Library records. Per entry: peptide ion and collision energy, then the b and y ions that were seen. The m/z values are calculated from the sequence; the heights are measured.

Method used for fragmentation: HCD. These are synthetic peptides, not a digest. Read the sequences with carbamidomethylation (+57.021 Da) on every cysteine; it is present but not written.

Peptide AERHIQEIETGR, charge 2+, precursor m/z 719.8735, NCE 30
mass=175.119, height=27 <y1> / mass=333.188, height=69 <y3> / mass=357.188, height=44 <b3> / mass=432.720, height=8 <b7^2> / mass=462.231, height=6 <y4> / mass=541.783, height=17 <y9^2> / mass=553.783, height=8 <b9^2> / mass=575.315, height=33 <y5>
mass=604.307, height=4 <b10^2> / mass=607.331, height=6 <b5> / mass=619.834, height=100 <y10^2> / mass=704.357, height=8 <y6> / mass=832.416, height=27 <y7> / mass=864.432, height=38 <b7> / mass=945.500, height=17 <y8> / mass=977.516, height=19 <b8>
mass=1082.559, height=52 <y9> / mass=1106.559, height=54 <b9> / mass=1264.628, height=6 <b11>

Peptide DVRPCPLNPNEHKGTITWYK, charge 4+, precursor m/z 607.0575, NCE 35
mass=147.113, height=62 <y1> / mass=215.103, height=12 <b2> / mass=310.176, height=26 <y2> / mass=314.647, height=26 <b5^2> / mass=363.174, height=9 <b6^2> / mass=371.204, height=14 <b3> / mass=406.221, height=4 <y6^2> / mass=419.716, height=2 <b7^2>
mass=468.257, height=3 <b4> / mass=476.737, height=3 <b8^2> / mass=491.921, height=13 <y12^3> / mass=496.255, height=11 <y3> / mass=525.263, height=2 <b9^2> / mass=567.309, height=6 <y9^2> / mass=597.303, height=11 <y4> / mass=628.287, height=100 <b5>
mass=631.830, height=4 <y10^2> / mass=688.852, height=8 <y11^2> / mass=710.387, height=5 <y5> / mass=737.378, height=47 <y12^2> / mass=794.399, height=16 <y13^2> / mass=811.435, height=5 <y6> / mass=838.424, height=15 <b7> / mass=868.456, height=12 <y7>
mass=952.467, height=9 <b8> / mass=996.551, height=5 <y8> / mass=1133.610, height=3 <y9>

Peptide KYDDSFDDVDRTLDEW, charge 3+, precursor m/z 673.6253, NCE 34
mass=205.097, height=100 <y1> / mass=292.166, height=11 <b2> / mass=334.140, height=3 <y2> / mass=407.193, height=18 <b3> / mass=522.219, height=16 <b4> / mass=609.251, height=10 <b5> / mass=678.789, height=8 <b11^2> / mass=729.313, height=8 <b12^2>
mass=756.320, height=6 <b6> / mass=785.855, height=8 <b13^2> / mass=819.400, height=4 <y6> / mass=843.368, height=43 <b14^2> / mass=871.347, height=11 <b7> / mass=907.889, height=19 <b15^2> / mass=934.427, height=18 <y7> / mass=986.374, height=19 <b8>
mass=1033.495, height=5 <y8> / mass=1148.522, height=3 <y9> / mass=1200.469, height=2 <b10>

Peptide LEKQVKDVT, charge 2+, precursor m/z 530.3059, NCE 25
mass=120.066, height=10 <y1> / mass=219.134, height=8 <y2> / mass=243.134, height=22 <b2> / mass=334.161, height=2 <y3> / mass=363.729, height=2 <b6^2> / mass=371.229, height=4 <b3> / mass=409.243, height=49 <y7^2> / mass=421.243, height=18 <b7^2>
mass=462.256, height=15 <y4> / mass=470.777, height=100 <b8^2> / mass=473.764, height=15 <y8^2> / mass=499.287, height=11 <b4> / mass=561.324, height=8 <y5> / mass=598.356, height=13 <b5> / mass=689.383, height=11 <y6> / mass=726.451, height=5 <b6>
mass=817.478, height=16 <y7> / mass=841.478, height=7 <b7> / mass=940.546, height=7 <b8> / mass=946.520, height=2 <y8>

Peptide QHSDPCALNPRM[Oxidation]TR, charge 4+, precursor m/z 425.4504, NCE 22
mass=234.596, height=2 <b4^2> / mass=266.125, height=1 <b2> / mass=283.122, height=6 <b5^2> / mass=301.832, height=2 <y7^3> / mass=338.682, height=5 <y5^2> / mass=353.157, height=4 <b3> / mass=363.137, height=3 <b6^2> / mass=395.703, height=11 <y6^2>
mass=398.656, height=2 <b7^2> / mass=411.206, height=40 <y10^3> / mass=452.245, height=42 <y7^2> / mass=468.184, height=18 <b4> / mass=487.764, height=100 <y8^2> / mass=565.237, height=11 <b5> / mass=567.779, height=22 <y9^2> / mass=616.305, height=6 <y10^2>
mass=725.267, height=3 <b6> / mass=796.304, height=2 <b7>

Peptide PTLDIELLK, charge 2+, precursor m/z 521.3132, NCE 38
mass=147.113, height=97 <y1> / mass=199.108, height=87 <b2> / mass=260.197, height=75 <y2> / mass=312.192, height=10 <b3> / mass=373.281, height=72 <y3> / mass=427.219, height=94 <b4> / mass=502.324, height=47 <y4> / mass=540.303, height=31 <b5>
mass=615.408, height=55 <y5> / mass=669.345, height=37 <b6> / mass=730.435, height=63 <y6> / mass=782.429, height=8 <b7> / mass=843.519, height=74 <y7> / mass=944.566, height=100 <y8>

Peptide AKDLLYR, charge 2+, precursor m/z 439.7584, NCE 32
mass=175.119, height=20 <y1> / mass=200.139, height=8 <b2> / mass=315.166, height=5 <b3> / mass=338.182, height=8 <y2> / mass=404.240, height=11 <y6^2> / mass=428.250, height=1 <b4> / mass=451.266, height=13 <y3> / mass=564.350, height=33 <y4>
mass=679.377, height=100 <y5> / mass=807.472, height=3 <y6>

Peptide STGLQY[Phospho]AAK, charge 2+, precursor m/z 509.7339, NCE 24
mass=147.113, height=7 <y1> / mass=189.087, height=34 <b2> / mass=218.150, height=3 <y2> / mass=246.108, height=8 <b3> / mass=289.187, height=3 <y3> / mass=330.641, height=4 <y5^2> / mass=359.193, height=8 <b4> / mass=387.183, height=5 <y6^2>
mass=415.694, height=15 <y7^2> / mass=466.218, height=22 <y8^2> / mass=532.217, height=19 <y4> / mass=660.275, height=36 <y5> / mass=773.359, height=11 <y6> / mass=830.381, height=100 <y7> / mass=872.355, height=2 <b8>

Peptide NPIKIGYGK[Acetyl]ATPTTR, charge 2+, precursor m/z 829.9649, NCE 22
mass=212.103, height=5 <b2> / mass=325.187, height=69 <b3> / mass=453.282, height=31 <b4> / mass=474.267, height=40 <y4> / mass=566.366, height=64 <b5> / mass=575.315, height=10 <y5> / mass=623.388, height=12 <b6> / mass=646.352, height=26 <y6>
mass=667.875, height=36 <y12^2> / mass=724.417, height=30 <y13^2> / mass=772.943, height=23 <y14^2> / mass=786.451, height=21 <b7> / mass=816.457, height=7 <y7> / mass=873.479, height=34 <y8> / mass=1036.542, height=12 <y9> / mass=1084.615, height=12 <b10>
mass=1093.564, height=100 <y10> / mass=1185.663, height=26 <b11> / mass=1206.648, height=67 <y11> / mass=1334.743, height=32 <y12>

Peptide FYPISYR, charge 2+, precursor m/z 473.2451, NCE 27
mass=175.119, height=1 <y1> / mass=311.139, height=7 <b2> / mass=318.179, height=77 <y5^2> / mass=399.711, height=2 <y6^2> / mass=425.214, height=16 <y3> / mass=538.298, height=9 <y4> / mass=635.351, height=100 <y5> / mass=798.414, height=1 <y6>

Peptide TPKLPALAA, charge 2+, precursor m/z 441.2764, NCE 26
mass=161.092, height=51 <y2> / mass=199.108, height=3 <b2> / mass=269.173, height=2 <b5^2> / mass=274.176, height=2 <y3> / mass=304.692, height=5 <b6^2> / mass=327.203, height=2 <b3> / mass=361.234, height=17 <b7^2> / mass=390.753, height=4 <y8^2>
mass=396.753, height=12 <b8^2> / mass=440.287, height=8 <b4> / mass=442.266, height=2 <y5> / mass=537.340, height=1 <b5> / mass=608.377, height=65 <b6> / mass=683.445, height=2 <y7> / mass=721.461, height=100 <b7> / mass=792.498, height=8 <b8>